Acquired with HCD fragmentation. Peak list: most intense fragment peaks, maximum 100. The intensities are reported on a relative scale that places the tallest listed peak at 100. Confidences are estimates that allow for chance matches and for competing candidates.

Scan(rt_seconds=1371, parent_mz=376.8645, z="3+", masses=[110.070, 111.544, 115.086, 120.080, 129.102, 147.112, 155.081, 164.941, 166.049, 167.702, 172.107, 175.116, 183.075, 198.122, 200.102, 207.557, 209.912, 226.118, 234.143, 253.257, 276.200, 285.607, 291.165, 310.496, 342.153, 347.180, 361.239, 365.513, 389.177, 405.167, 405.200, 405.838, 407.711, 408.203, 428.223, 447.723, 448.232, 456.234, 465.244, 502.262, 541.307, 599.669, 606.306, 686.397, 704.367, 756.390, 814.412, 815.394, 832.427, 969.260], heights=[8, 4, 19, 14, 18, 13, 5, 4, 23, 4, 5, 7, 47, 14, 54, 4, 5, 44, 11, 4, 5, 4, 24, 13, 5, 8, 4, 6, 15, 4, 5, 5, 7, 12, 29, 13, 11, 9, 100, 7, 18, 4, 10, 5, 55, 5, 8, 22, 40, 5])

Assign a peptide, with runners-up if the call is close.
AQPQYLHGSK, very high

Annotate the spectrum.
147.112 (y1), 234.143 (y2), 291.165 (y3), 428.223 (y4), 541.307 (y5), 704.367 (y6), 832.427 (y7), 465.244 (y8++), 310.496 (y8+++), 200.102 (b2), 129.102 (y1-H2O), 814.412 (y7-H2O), 815.394 (y7-NH3), 407.711 (y7-H2O++), 408.203 (y7-NH3++), 456.234 (y8-H2O++), 183.075 (b2-NH3), 172.107 (a2), 198.122 (int. QP-CO), 226.118 (int. QP), 389.177 (int. PQY), 502.262 (int. PQYL), 110.070 (Imm-H)